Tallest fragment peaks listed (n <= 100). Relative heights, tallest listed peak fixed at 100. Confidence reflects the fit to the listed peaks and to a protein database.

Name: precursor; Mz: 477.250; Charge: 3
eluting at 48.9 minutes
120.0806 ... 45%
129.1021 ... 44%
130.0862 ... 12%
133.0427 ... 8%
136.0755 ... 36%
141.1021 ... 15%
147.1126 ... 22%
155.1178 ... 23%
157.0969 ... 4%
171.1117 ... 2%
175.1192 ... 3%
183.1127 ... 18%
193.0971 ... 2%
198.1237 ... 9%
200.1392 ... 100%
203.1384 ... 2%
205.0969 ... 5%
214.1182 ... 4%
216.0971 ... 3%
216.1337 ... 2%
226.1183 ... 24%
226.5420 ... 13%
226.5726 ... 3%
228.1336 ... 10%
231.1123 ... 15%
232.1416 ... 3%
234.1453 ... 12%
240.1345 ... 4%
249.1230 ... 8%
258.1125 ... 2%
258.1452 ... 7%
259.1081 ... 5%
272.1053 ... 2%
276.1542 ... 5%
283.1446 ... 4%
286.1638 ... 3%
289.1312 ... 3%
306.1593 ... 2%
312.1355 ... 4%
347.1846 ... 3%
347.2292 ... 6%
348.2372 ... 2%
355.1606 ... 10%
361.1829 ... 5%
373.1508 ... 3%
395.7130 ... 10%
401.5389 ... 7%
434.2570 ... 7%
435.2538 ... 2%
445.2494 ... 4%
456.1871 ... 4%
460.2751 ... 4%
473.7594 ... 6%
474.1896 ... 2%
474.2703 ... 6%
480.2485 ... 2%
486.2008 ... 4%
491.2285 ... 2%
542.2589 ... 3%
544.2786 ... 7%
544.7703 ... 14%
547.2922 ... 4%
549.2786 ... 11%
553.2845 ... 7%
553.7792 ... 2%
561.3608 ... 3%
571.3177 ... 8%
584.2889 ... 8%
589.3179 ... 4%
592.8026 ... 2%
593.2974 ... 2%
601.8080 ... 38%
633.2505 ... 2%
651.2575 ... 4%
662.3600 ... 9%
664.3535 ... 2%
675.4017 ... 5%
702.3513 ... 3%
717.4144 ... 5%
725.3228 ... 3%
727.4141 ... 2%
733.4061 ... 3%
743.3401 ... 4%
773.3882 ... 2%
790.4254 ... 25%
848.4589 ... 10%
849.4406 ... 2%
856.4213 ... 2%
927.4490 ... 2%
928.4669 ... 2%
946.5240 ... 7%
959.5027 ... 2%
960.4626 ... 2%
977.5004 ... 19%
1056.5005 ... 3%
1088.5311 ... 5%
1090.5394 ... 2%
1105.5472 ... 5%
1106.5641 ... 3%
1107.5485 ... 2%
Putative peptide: NIPQEMKELAEK - secure
Molecular formula: C61H104N16O21S
Calculated mass: 1428.7283 Da
Intensity explained: 42%
Cleavages seen: 9 of 11
Peak identities:
  129.1021 y1-18
  130.0862 y1-17
  147.1126 y1
  200.1392 a2
  228.1336 b2
  258.1452 y2-18
  276.1542 y2
  355.1606 internal PQE
  401.5389 y10^3
  460.2751 y4
  480.2485 y8-18^2
  486.2008 internal PQEM
  544.2786 y9-18^2
  544.7703 y9-17^2
  553.2845 y9^2
  589.3179 y5
  592.8026 y10-18^2
  593.2974 y10-17^2
  601.8080 y10^2
  717.4144 y6
  743.3401 internal PQEMKE
  848.4589 y7
  960.4626 y8-17
  977.5004 y8
  1088.5311 y9-17
  1105.5472 y9

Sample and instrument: Taxonomy: Fervidobacterium pennivorans DSM 9078. Sample details: strain: DSM 9078; genome: CP003260. The peptides come from proteins digested with trypsin. MS instrument: Orbitrap Exploris 480.